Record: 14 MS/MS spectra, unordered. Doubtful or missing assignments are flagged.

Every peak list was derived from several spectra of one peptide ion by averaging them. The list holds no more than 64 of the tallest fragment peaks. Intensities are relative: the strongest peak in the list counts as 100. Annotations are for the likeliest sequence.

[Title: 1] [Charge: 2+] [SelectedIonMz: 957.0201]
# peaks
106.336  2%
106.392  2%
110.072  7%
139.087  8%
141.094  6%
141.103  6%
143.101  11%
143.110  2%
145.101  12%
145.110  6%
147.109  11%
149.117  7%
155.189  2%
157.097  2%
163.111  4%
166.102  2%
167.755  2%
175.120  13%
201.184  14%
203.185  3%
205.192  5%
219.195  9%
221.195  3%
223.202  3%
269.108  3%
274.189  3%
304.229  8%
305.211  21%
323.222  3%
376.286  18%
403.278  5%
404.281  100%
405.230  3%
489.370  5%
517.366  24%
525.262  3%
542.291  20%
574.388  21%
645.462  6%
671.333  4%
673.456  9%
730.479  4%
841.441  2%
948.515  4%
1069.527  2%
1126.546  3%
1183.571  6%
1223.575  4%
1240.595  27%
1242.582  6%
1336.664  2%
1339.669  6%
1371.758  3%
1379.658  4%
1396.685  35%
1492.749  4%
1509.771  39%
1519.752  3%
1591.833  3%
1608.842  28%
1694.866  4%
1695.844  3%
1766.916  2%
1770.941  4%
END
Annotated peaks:
| m/z | ion |
|---|---|
| 110.072 | imm(H) |
| 157.097 | int(GV) |
| 175.120 | y(1) |
| 269.108 | int(HM) |
| 274.189 | y(2) |
| 305.211 | intact tag |
| 376.286 | a(1) |
| 404.281 | b(1) |
| 405.230 | y(3) |
| 489.370 | a(2) |
| 517.366 | b(2) |
| 525.262 | y(4)-NH3 |
| 542.291 | y(4) |
| 574.388 | b(3) |
| 645.462 | a(4) |
| 671.333 | y(5) |
| 673.456 | b(4) |
| 730.479 | b(5) |
| 841.441 | y(7) |
| 948.515 | parent-NH3²⁺ |
| 1069.527 | y(10) |
| 1126.546 | y(11) |
| 1183.571 | y(12) |
| 1223.575 | y(13)-NH3 |
| 1240.595 | y(13) |
| 1339.669 | y(14) |
| 1371.758 | b(13) |
| 1379.658 | y(15)-NH3 |
| 1396.685 | y(15) |
| 1492.749 | y(16)-NH3 |
| 1509.771 | y(16) |
Candidates:
#1 (itraq8)-VIGVGGGGGNAVEHMVR	almost certain
Intensity explained: 68%
Bonds covered: 13 of 16
Source protein: Cell division protein FtsZ (ftsZ, P0A9A6)
Residues: 15-31

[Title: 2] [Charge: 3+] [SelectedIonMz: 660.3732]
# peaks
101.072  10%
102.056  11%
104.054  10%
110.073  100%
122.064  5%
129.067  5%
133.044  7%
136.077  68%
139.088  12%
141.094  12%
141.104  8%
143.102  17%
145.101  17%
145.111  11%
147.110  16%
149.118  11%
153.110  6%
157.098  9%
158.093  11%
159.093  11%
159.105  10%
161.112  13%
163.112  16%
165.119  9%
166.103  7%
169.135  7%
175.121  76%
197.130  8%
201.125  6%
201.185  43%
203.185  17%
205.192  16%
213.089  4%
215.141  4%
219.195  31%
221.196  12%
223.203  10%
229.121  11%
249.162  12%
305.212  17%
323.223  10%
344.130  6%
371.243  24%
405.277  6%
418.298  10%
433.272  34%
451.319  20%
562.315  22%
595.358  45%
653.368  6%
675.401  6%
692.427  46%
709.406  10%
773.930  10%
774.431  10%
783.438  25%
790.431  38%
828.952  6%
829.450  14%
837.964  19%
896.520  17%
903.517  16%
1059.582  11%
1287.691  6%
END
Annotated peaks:
| m/z | ion |
|---|---|
| 101.072 | imm(Q) |
| 102.056 | imm(E) |
| 133.044 | imm(C(cam)) |
| 136.077 | imm(Y) |
| 158.093 | y(1)-NH3 |
| 175.121 | y(1) |
| 305.212 | intact tag |
| 371.243 | y(3) |
| 405.277 | a(1) |
| 433.272 | b(1) |
| 562.315 | b(2) |
| 595.358 | y(9)²⁺ |
| 675.401 | b(3) |
| 709.406 | y(11)²⁺ |
| 773.930 | y(12)²⁺ |
| 774.431 | y(12)²⁺ iso1 |
| 783.438 | y(6)-NH3 |
| 790.431 | b(4) |
| 896.520 | y(7)-NH3 |
| 903.517 | b(5) |
| 1059.582 | y(8)-NH3 |
| 1287.691 | y(10)-NH3 |
Candidates:
#1 (itraq8)-QELDLYIC(cam)LRPVR	almost certain
Intensity explained: 43%
Bonds covered: 7 of 12
Source protein: Isocitrate dehydrogenase [NADP] (icd, P08200)
Residues: 120-132

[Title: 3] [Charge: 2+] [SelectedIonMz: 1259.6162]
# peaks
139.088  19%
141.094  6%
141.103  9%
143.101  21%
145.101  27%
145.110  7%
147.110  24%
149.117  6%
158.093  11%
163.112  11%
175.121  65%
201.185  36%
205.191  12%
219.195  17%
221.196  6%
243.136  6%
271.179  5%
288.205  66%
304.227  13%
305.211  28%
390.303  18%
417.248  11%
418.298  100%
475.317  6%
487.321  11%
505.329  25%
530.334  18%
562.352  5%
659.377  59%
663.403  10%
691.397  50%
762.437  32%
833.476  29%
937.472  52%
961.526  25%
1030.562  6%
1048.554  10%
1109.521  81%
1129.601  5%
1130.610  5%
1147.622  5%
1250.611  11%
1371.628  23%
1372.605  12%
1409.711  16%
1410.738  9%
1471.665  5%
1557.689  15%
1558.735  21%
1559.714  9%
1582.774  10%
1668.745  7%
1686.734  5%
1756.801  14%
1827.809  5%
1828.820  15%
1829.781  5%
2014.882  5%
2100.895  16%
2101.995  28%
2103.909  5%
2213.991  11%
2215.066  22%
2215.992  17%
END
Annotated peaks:
| m/z | ion |
|---|---|
| 158.093 | y(1)-NH3 |
| 175.121 | y(1) |
| 243.136 | int(EI) |
| 271.179 | y(2)-NH3 |
| 288.205 | y(2) |
| 305.211 | intact tag |
| 390.303 | a(1) |
| 417.248 | y(3) |
| 418.298 | b(1) |
| 487.321 | b(2)-H2O |
| 505.329 | b(2) |
| 530.334 | y(4) |
| 562.352 | b(3) |
| 659.377 | y(5) |
| 663.403 | a(4) |
| 691.397 | b(4) |
| 762.437 | b(5) |
| 833.476 | b(6) |
| 937.472 | y(7) |
| 961.526 | b(7) |
| 1030.562 | b(8)-H2O |
| 1048.554 | b(8) |
| 1109.521 | y(9) |
| 1129.601 | b(9)-H2O |
| 1130.610 | b(9)-NH3 |
| 1147.622 | b(9) |
| 1250.611 | parent-H2O²⁺ |
| 1371.628 | y(11) |
| 1409.711 | b(11) |
| 1557.689 | y(13) |
| 1668.745 | y(14)-NH3 |
| 1756.801 | y(15) |
| 1827.809 | y(16) |
| 2100.895 | y(19) |
| 2101.995 | b(17) |
| 2213.991 | b(18)-NH3 |
Candidates:
#1 (itraq8)-LSGEAAQSVFDGDYDEIEIR	almost certain
Intensity explained: 71%
Bonds covered: 16 of 19
Source protein: Acidic protein MsyB (msyB, P25738)
Residues: 67-86

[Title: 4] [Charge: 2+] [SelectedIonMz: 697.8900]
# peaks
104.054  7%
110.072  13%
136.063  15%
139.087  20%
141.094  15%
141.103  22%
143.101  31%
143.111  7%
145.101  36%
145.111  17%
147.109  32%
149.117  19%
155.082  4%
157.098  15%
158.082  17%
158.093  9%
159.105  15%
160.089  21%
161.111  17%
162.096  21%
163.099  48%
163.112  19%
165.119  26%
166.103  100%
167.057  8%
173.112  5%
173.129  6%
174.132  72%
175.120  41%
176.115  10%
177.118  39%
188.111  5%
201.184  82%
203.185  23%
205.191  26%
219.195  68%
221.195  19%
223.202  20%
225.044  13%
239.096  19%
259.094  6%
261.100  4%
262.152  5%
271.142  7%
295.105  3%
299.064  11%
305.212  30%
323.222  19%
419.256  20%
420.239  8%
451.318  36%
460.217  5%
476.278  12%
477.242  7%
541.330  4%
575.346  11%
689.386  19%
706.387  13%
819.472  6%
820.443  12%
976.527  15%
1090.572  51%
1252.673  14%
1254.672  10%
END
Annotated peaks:
| m/z | ion |
|---|---|
| 104.054 | imm(M) |
| 158.093 | y(1)-NH3 |
| 175.120 | y(1) |
| 262.152 | y(2) |
| 305.212 | intact tag |
| 419.256 | b(1) |
| 460.217 | y(4)-NH3 |
| 476.278 | b(2) |
| 477.242 | y(4) |
| 575.346 | b(3) |
| 706.387 | b(4) |
| 819.472 | b(5) |
| 820.443 | y(7) |
| 976.527 | y(9) |
Candidates:
#1 (itraq8)-NGVMIVNTSR	highly likely
Intensity explained: 15%
Bonds covered: 8 of 9
Source protein: D-lactate dehydrogenase (ldhA, P52643)
Residues: 225-234

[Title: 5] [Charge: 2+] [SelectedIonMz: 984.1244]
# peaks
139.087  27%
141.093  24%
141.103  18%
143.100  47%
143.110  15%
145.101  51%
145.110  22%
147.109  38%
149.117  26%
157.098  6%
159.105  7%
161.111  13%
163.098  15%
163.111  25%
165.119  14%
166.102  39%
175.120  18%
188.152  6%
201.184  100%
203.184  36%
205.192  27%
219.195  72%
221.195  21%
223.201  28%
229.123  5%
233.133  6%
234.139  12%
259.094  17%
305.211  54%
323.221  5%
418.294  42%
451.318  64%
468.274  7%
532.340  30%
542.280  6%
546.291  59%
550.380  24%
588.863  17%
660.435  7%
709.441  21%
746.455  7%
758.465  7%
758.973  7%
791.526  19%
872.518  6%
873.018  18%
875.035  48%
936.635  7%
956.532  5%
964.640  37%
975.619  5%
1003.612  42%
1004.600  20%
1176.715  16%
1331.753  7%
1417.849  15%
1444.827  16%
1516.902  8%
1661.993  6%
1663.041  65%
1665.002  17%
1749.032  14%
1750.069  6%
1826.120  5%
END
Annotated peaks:
| m/z | ion |
|---|---|
| 305.211 | intact tag |
| 418.294 | b(1) |
| 451.318 | y(1) |
| 532.340 | b(2) |
| 550.380 | y(2) |
| 588.863 | b(5)²⁺ |
| 660.435 | y(3)-H2O |
| 709.441 | b(7)²⁺ |
| 758.465 | int(K(itraq8)PDL) |
| 758.973 | b(8)²⁺ |
| 791.526 | y(4) |
| 936.635 | a(3) |
| 964.640 | b(3) |
| 975.619 | parent-NH3²⁺ |
| 1003.612 | y(6) |
| 1004.600 | y(6) iso1 |
| 1176.715 | b(5) |
| 1417.849 | b(7) |
| 1516.902 | b(8) |
Candidates:
#1 (itraq8)-LNK(itraq8)PDLQVK(itraq8)	almost certain
Intensity explained: 30%
Bonds covered: 6 of 8
Source protein: Glutamate/aspartate import solute-binding protein (gltI, P37902)
Residues: 81-89

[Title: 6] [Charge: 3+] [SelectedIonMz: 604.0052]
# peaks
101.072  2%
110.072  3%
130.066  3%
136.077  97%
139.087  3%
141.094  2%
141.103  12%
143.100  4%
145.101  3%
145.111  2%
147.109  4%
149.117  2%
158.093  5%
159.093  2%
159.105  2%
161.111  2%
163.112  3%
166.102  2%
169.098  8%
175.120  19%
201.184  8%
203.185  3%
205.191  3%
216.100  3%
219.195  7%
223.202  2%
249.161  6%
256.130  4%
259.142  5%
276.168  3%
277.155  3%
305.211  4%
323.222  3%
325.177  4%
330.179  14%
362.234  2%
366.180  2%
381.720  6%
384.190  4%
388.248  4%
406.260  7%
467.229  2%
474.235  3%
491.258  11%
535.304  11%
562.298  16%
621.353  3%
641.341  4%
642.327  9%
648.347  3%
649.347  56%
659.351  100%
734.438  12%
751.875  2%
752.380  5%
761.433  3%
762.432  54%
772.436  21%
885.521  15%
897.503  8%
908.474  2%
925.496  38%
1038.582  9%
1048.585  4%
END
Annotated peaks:
| m/z | ion |
|---|---|
| 101.072 | imm(Q) |
| 136.077 | imm(Y) |
| 141.103 | int(PA-CO) |
| 158.093 | y(1)-NH3 |
| 169.098 | int(PA) |
| 175.120 | y(1) |
| 216.100 | int(SQ) |
| 249.161 | int(LY-CO) |
| 256.130 | int(PAS) |
| 259.142 | y(2)-NH3 |
| 276.168 | y(2) |
| 277.155 | int(LY) |
| 305.211 | intact tag |
| 330.179 | y(6)²⁺ |
| 384.190 | int(PASQ) |
| 406.260 | b(1) |
| 474.235 | y(4)-NH3 |
| 491.258 | y(4) |
| 535.304 | b(2) |
| 562.298 | y(5) |
| 621.353 | a(3) |
| 641.341 | y(6)-H2O |
| 642.327 | y(6)-NH3 |
| 649.347 | b(3) |
| 659.351 | y(6) |
| 734.438 | a(4) |
| 762.432 | b(4) |
| 772.436 | y(7) |
| 885.521 | y(8) |
| 897.503 | a(5) |
| 908.474 | b(5)-NH3 |
| 925.496 | b(5) |
| 1038.582 | b(6) |
| 1048.585 | y(9) |
Candidates:
#1 (itraq8)-TENLYILPASQTR	almost certain
Intensity explained: 85%
Bonds covered: 11 of 12
Source protein: Septum site-determining protein MinD (minD, P0AEZ3)
Residues: 80-92

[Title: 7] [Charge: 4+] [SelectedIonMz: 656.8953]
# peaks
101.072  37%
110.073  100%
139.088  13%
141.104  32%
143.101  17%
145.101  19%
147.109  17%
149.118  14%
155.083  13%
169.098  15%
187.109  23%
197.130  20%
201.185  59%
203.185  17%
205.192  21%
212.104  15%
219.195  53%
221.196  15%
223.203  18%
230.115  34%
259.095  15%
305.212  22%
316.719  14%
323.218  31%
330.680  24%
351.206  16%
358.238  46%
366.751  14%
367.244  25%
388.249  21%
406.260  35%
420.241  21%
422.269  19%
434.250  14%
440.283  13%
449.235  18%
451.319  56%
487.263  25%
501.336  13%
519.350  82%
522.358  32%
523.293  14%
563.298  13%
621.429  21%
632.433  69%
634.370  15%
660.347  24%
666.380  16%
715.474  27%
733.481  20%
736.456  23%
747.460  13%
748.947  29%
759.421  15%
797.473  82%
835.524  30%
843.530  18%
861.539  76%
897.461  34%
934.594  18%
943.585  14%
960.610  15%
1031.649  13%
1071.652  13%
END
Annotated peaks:
| m/z | ion |
|---|---|
| 101.072 | imm(Q) |
| 110.073 | imm(H) |
| 141.104 | int(AP-CO) |
| 155.083 | int(PG) |
| 169.098 | int(AP) |
| 212.104 | int(TQ-H2O) |
| 230.115 | int(TQ) |
| 305.212 | intact tag |
| 351.206 | int(PPGV) |
| 406.260 | b(1) |
| 451.319 | y(1) |
| 501.336 | b(2)-H2O |
| 519.350 | b(2) |
| 522.358 | y(2) |
| 523.293 | int(PPGVTA) |
| 563.298 | int(PGVTAH) |
| 621.429 | y(3) |
| 632.433 | b(3) |
| 715.474 | b(4)-H2O |
| 733.481 | b(4) |
| 736.456 | y(4) |
| 748.947 | y(12)²⁺ |
| 797.473 | y(13)²⁺ |
| 835.524 | y(5) |
| 843.530 | b(5)-H2O |
| 861.539 | b(5) |
| 934.594 | y(6) |
| 943.585 | b(6)-NH3 |
| 960.610 | b(6) |
| 1031.649 | b(7) |
| 1071.652 | y(7) |
Candidates:
#1 (itraq8)-TLLTQVAPPGVTAHVVDVAK(itraq8)	almost certain
Intensity explained: 58%
Bonds covered: 15 of 19
Source protein: PTS system mannose-specific EIIAB component (manX, P69797)
Residues: 206-225

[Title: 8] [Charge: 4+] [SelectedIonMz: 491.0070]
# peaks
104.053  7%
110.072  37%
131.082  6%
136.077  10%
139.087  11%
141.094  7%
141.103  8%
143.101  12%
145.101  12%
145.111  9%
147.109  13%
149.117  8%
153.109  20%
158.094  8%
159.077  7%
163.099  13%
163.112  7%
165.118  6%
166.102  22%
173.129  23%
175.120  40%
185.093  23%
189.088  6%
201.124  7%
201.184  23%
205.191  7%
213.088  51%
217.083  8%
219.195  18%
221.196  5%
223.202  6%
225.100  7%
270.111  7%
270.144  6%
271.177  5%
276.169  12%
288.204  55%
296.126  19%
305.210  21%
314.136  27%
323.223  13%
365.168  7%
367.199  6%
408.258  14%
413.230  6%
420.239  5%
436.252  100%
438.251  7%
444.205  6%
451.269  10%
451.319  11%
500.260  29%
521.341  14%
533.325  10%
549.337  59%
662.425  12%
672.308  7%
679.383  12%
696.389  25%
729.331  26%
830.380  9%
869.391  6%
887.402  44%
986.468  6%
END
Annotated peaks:
| m/z | ion |
|---|---|
| 104.053 | imm(M) |
| 110.072 | imm(H) |
| 131.082 | int(GT-CO) |
| 158.094 | y(1)-NH3 |
| 159.077 | int(GT) |
| 173.129 | int(TV-CO) |
| 175.120 | y(1) |
| 185.093 | int(PD-CO) |
| 189.088 | int(DT-CO) |
| 201.124 | int(TV) |
| 213.088 | int(PD) |
| 217.083 | int(DT) |
| 225.100 | int(SH) |
| 276.169 | y(2) |
| 296.126 | int(PDT-H2O) |
| 305.210 | intact tag |
| 314.136 | int(PDT) |
| 365.168 | y(7)²⁺ |
| 408.258 | a(1) |
| 413.230 | y(3) |
| 436.252 | b(1) |
| 444.205 | y(9)²⁺ |
| 500.260 | y(4) |
| 521.341 | a(2) |
| 549.337 | b(2) |
| 662.425 | b(3) |
| 672.308 | y(6) |
| 729.331 | y(7) |
| 830.380 | y(8) |
| 869.391 | y(9)-H2O |
| 887.402 | y(9) |
| 986.468 | y(10) |
Candidates:
#1 (itraq8)-MLLPDTVGTGGDSHTR	almost certain
Intensity explained: 63%
Bonds covered: 12 of 15
Source protein: Aconitate hydratase B (acnB, P36683)
Residues: 486-501

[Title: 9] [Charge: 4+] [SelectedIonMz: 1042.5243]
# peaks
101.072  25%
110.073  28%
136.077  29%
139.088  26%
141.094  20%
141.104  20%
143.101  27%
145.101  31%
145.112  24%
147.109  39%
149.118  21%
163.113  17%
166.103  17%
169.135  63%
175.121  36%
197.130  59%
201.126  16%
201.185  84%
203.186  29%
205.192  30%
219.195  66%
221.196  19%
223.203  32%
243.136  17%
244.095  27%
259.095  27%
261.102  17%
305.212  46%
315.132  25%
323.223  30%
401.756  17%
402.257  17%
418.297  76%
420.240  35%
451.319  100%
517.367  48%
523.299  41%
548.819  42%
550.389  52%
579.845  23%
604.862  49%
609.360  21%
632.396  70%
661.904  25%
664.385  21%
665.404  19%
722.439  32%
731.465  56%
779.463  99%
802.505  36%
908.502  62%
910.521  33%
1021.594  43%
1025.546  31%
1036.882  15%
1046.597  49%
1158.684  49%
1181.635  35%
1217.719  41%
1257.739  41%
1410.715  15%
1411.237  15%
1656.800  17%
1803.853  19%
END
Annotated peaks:
| m/z | ion |
|---|---|
| 101.072 | imm(Q) |
| 110.073 | imm(H) |
| 244.095 | int(EGG) |
| 305.212 | intact tag |
| 315.132 | int(AQD) |
| 418.297 | b(1) |
| 451.319 | y(1) |
| 517.367 | b(2) |
| 550.389 | y(2) |
| 609.360 | y(9)²⁺ |
| 632.396 | b(3) |
| 722.439 | y(4) |
| 731.465 | b(4) |
| 779.463 | y(5) |
| 802.505 | b(5) |
| 908.502 | y(6) |
| 1021.594 | y(7) |
| 1158.684 | b(8) |
| 1217.719 | y(9) |
| 1257.739 | b(9) |
Candidates:
#1 (itraq8)-LVDVAQDLVVTEDDC(cam)GTHEGIM(ox)MTPVIEGGDVK(itraq8)	about even
#2 (itraq8)-LVDVAQDLVVTEDDC(cam)GTHEGIMM(ox)TPVIEGGDVK(itraq8)	about even
The peaks do not settle the modification site.
Source protein: DNA-directed RNA polymerase subunit beta' (rpoC, P0A8T7)
Residues: 800-832

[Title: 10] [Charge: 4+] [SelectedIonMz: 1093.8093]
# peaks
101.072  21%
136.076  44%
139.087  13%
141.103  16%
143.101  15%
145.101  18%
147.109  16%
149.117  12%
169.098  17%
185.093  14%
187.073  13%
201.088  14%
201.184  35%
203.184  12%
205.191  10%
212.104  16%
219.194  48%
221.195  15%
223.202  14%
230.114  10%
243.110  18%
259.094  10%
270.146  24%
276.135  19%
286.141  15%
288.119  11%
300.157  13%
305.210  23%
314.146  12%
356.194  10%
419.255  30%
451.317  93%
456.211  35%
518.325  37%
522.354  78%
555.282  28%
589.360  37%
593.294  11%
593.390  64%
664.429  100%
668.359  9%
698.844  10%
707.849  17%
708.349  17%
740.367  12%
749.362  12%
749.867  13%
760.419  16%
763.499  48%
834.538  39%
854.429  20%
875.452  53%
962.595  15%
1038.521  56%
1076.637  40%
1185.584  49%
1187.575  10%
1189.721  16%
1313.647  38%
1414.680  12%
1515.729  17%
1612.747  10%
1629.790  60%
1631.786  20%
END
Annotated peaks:
| m/z | ion |
|---|---|
| 101.072 | imm(Q) |
| 136.076 | imm(Y) |
| 141.103 | int(PA-CO) |
| 169.098 | int(PA) |
| 187.073 | int(GE) |
| 201.088 | int(EA) |
| 212.104 | int(NP) |
| 230.114 | int(QT) |
| 243.110 | int(NQ) |
| 270.146 | int(PAT) |
| 276.135 | int(FQ) |
| 286.141 | int(GEV) |
| 288.119 | int(TGE) |
| 300.157 | int(LAD) |
| 305.210 | intact tag |
| 314.146 | int(NQA) |
| 356.194 | int(INQ) |
| 419.255 | b(1) |
| 451.317 | y(1) |
| 456.211 | int(PATGE) |
| 518.325 | b(2) |
| 522.354 | y(2) |
| 555.282 | int(PATGEV) |
| 589.360 | b(3) |
| 593.390 | y(3) |
| 664.429 | y(4) |
| 760.419 | b(5) |
| 763.499 | y(5) |
| 834.538 | y(6) |
| 875.452 | b(6) |
| 962.595 | y(7) |
| 1038.521 | b(7) |
| 1076.637 | y(8) |
| 1185.584 | b(8) |
| 1189.721 | y(9) |
| 1313.647 | b(9) |
| 1414.680 | b(10) |
| 1515.729 | b(11) |
| 1612.747 | b(12)-NH3 |
| 1629.790 | b(12) |
Candidates:
#1 (itraq8)-NVAGNDYFQTTNPATGEVLADVASGGEAEINQAVAAAK(itraq8)	almost certain
Intensity explained: 77%
Bonds covered: 20 of 37

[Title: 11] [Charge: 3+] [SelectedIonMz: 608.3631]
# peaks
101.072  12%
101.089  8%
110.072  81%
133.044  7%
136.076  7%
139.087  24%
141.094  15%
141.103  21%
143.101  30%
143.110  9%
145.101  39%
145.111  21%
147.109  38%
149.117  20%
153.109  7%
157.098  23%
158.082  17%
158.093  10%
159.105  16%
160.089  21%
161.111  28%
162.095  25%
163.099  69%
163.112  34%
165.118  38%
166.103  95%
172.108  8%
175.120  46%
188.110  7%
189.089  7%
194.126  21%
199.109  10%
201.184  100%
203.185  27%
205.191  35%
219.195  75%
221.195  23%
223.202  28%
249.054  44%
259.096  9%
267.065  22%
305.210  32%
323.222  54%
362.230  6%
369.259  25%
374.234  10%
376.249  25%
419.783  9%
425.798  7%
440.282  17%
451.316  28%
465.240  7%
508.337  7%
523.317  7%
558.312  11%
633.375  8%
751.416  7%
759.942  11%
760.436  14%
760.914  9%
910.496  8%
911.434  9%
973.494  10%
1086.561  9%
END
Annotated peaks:
| m/z | ion |
|---|---|
| 101.072 | imm(Q) |
| 110.072 | imm(H) |
| 158.093 | y(1)-NH3 |
| 175.120 | y(1) |
| 305.210 | intact tag |
| 369.259 | b(1)²⁺ |
| 425.798 | b(2)²⁺ |
| 558.312 | y(4) |
| 633.375 | b(6)²⁺ |
| 973.494 | y(8) |
| 1086.561 | y(9) |
Candidates:
#1 (itraq8)-K(itraq8)ITEQGVHFR	highly likely
Intensity explained: 17%
Bonds covered: 4 of 9
Source protein: Queuine tRNA-ribosyltransferase (tgt, P0A847)
Residues: 103-112

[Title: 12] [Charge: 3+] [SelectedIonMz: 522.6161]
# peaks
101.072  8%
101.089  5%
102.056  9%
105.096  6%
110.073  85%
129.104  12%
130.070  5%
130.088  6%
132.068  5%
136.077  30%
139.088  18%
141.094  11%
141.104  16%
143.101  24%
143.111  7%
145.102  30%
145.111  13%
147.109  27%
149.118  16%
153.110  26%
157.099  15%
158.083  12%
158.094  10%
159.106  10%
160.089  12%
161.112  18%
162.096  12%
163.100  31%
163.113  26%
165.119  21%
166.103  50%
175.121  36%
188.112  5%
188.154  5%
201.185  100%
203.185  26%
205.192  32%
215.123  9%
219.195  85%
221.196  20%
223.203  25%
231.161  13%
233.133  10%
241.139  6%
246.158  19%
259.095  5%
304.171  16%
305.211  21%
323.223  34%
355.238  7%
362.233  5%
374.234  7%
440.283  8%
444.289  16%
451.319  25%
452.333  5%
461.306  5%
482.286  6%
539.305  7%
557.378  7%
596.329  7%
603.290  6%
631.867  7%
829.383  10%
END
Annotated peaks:
| m/z | ion |
|---|---|
| 102.056 | imm(E) |
| 136.077 | imm(Y) |
| 158.094 | y(1)-NH3 |
| 175.121 | y(1) |
| 231.161 | b(1)²⁺ |
| 246.158 | y(2) |
| 305.211 | intact tag |
| 482.286 | b(5)²⁺ |
| 539.305 | b(6)²⁺ |
| 557.378 | b(2)-NH3 |
| 596.329 | b(7)²⁺ |
| 603.290 | y(5) |
| 829.383 | y(7) |
Candidates:
#1 (itraq8)-RLYPENNEAR	highly likely
Intensity explained: 15%
Bonds covered: 7 of 9
Source protein: PTS system mannose-specific EIID component (manZ, P69805)
Residues: 52-61

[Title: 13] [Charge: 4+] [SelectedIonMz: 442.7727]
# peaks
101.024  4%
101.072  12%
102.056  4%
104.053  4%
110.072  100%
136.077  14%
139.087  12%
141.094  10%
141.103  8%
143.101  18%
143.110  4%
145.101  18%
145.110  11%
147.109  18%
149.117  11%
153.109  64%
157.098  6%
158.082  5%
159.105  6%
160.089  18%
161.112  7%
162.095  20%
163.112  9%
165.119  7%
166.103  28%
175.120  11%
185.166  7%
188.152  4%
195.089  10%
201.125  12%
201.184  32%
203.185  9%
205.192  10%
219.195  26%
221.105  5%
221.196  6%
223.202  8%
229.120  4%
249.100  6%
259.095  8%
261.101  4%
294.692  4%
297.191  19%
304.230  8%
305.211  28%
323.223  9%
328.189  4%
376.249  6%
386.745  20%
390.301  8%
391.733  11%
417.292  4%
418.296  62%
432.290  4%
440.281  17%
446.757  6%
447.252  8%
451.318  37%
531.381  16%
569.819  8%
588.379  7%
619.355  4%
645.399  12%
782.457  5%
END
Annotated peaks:
| m/z | ion |
|---|---|
| 101.072 | imm(Q) |
| 110.072 | imm(H) |
| 294.692 | y(2)²⁺ |
| 305.211 | intact tag |
| 328.189 | int(LVD) |
| 390.301 | a(1) |
| 391.733 | y(4)²⁺ |
| 418.296 | b(1) |
| 447.252 | y(5)-NH3²⁺ |
| 451.318 | y(1) |
| 531.381 | b(2) |
| 569.819 | y(7)²⁺ |
| 588.379 | y(2) |
| 619.355 | y(8)²⁺ |
| 645.399 | y(3) |
| 782.457 | y(4) |
Candidates:
#1 (itraq8)-LLVDIQHGHK(itraq8)	almost certain
Intensity explained: 37%
Bonds covered: 7 of 9
Source protein: Ribosomal RNA large subunit methyltransferase I (rlmI, P75876)
Residues: 192-201

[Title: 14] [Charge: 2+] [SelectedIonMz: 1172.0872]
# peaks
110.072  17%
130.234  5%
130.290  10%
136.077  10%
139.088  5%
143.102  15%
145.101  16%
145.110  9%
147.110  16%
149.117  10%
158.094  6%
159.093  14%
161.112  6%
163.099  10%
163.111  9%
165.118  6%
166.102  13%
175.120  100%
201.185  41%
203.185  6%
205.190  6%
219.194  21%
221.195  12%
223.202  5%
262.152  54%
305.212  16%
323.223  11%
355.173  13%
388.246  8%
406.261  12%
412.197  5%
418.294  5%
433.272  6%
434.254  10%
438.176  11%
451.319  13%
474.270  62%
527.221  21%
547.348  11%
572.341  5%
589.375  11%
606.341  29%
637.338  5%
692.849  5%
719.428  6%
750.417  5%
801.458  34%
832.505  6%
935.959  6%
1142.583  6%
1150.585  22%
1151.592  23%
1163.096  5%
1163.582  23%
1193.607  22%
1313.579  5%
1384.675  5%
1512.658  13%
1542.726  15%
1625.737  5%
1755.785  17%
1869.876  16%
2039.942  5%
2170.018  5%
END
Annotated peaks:
| m/z | ion |
|---|---|
| 136.077 | imm(Y) |
| 158.094 | y(1)-NH3 |
| 159.093 | imm(W) |
| 175.120 | y(1) |
| 305.212 | intact tag |
| 433.272 | b(1) |
| 474.270 | y(4) |
| 572.341 | b(2)-NH3 |
| 589.375 | b(2) |
| 692.849 | b(9)²⁺ |
| 801.458 | b(4) |
| 1150.585 | b(7) |
| 1151.592 | b(7) iso1 |
| 1163.096 | parent-H2O²⁺ |
| 1163.582 | parent-NH3²⁺ |
| 1193.607 | y(10) |
| 1384.675 | b(9) |
| 1542.726 | y(13) |
Candidates:
#1 (itraq8)-QRPDAYDYAWLADALDR	highly likely
Intensity explained: 42%
Bonds covered: 7 of 16
Source protein: Protein HemY (hemY, P0ACB7)
Residues: 357-373

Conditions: Sample origin: Escherichia coli. Fragmentation | HCD.